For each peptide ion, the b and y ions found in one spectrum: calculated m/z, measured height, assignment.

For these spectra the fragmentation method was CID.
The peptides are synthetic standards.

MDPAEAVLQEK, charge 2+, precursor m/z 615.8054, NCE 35
247.075=0.040 = b2
276.155=0.010 = y2
404.214=0.040 = y3
415.165=0.010 = b4
492.772=1.000 = y9++
517.298=0.070 = y4
544.207=0.050 = b5
550.285=0.010 = y10++
687.404=0.070 = y6
714.313=0.050 = b7
816.446=0.040 = y7
827.397=0.050 = b8
887.483=0.020 = y8
955.455=0.020 = b9
984.536=0.140 = y9
1084.498=0.010 = b10
1099.563=0.010 = y10

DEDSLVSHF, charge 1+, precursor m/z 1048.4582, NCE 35
303.145=0.138 = y2
360.104=0.034 = b3
390.177=0.689 = y3
447.136=0.046 = b4
489.246=0.333 = y4
560.220=0.149 = b5
602.330=0.138 = y5
659.288=0.195 = b6
689.362=0.701 = y6
746.320=0.172 = b7
804.389=0.322 = y7
883.379=1.000 = b8
933.431=0.483 = y8

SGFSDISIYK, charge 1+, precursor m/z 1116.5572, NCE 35
379.161=0.030 = b4
423.260=0.220 = y3
494.188=0.160 = b5
510.292=0.460 = y4
607.272=0.350 = b6
623.376=1.000 = y5
694.304=0.340 = b7
738.403=0.230 = y6
807.388=0.280 = b8
825.435=0.220 = y7
970.452=0.260 = b9
972.504=0.260 = y8
1029.525=0.030 = y9

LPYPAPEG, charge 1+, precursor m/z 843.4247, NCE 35
302.135=0.820 = y3
373.172=0.050 = y4
374.207=0.070 = b3
470.225=1.000 = y5
471.260=0.050 = b4
542.297=0.520 = b5
633.288=0.470 = y6
639.350=0.030 = b6
730.341=0.140 = y7
768.393=0.210 = b7